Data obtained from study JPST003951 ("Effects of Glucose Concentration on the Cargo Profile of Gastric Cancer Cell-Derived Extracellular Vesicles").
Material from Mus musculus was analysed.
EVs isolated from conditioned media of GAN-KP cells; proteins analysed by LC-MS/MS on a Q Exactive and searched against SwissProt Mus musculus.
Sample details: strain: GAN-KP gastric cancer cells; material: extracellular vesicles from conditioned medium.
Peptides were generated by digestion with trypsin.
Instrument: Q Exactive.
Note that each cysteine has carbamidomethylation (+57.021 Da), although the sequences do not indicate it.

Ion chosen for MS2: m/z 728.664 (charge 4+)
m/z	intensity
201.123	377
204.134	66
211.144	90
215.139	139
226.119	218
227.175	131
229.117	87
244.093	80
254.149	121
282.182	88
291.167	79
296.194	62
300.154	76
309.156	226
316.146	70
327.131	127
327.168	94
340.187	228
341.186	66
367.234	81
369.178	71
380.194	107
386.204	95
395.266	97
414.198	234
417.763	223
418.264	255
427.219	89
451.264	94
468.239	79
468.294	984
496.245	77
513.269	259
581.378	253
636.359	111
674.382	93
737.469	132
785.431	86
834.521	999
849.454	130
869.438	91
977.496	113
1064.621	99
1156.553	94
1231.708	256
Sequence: VEGGAVPLESSVLVTIEPAGTAPGVIPPVR - 0.90
Mods: none; Formula: C131H219N33O41; Calculated mass: 2910.6066 Da; Matched intensity: 67%; Backbone bonds with an ion: 8 of 29; Observed mass: 2910.627 Da; Residues whose order the peaks leave open: V1-E2, G3-A5, P7-E17, P18-A22, G24-V25, P27-R30
Fragment assignments:
201.12 → a2
211.14 → internal PL
215.14 → internal TI
226.12 → internal PAG
229.12 → b2
244.09 → internal EGG
254.15 → internal PGV
327.17 → internal PAGT
340.19 → internal PLE
367.23 → internal PGVI
386.20 → a5
414.20 → b5
417.76 → y8²⁺
427.22 → internal PLES
451.26 → y4-NH3
468.29 → y4
513.27 → b6
581.38 → y5
737.47 → y7
834.52 → y8
1231.71 → y13